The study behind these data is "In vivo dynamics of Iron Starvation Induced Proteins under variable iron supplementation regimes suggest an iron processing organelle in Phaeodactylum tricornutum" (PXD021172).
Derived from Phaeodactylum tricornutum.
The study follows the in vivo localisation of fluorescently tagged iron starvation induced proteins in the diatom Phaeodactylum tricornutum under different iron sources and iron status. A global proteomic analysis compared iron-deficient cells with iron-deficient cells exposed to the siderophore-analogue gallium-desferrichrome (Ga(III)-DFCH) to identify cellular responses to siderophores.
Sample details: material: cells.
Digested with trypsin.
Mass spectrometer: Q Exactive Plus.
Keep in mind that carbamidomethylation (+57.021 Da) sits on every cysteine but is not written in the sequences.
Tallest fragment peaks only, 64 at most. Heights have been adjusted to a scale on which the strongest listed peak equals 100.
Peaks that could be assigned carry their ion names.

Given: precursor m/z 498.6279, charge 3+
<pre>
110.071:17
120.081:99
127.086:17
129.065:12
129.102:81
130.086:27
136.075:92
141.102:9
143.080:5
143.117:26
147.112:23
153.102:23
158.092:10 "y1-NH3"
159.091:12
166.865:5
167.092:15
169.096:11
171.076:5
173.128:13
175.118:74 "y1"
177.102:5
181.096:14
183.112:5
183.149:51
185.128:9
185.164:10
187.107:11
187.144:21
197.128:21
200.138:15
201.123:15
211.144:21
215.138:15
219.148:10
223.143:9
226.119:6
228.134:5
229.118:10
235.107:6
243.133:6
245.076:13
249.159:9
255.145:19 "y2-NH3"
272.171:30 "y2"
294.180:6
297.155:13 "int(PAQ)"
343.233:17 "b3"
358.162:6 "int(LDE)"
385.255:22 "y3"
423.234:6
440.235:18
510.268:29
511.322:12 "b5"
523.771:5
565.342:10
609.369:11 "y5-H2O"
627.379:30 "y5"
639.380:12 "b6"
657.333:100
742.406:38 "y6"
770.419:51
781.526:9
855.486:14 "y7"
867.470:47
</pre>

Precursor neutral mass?
From (m/z − 1.00728) × 3 we get 1492.862 Da.

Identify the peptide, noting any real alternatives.
KLTPAQLDEILPR
Estimated confidence: confident, 99%

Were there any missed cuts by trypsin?
1, after K1.

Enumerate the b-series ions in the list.
b3, b5 and b6.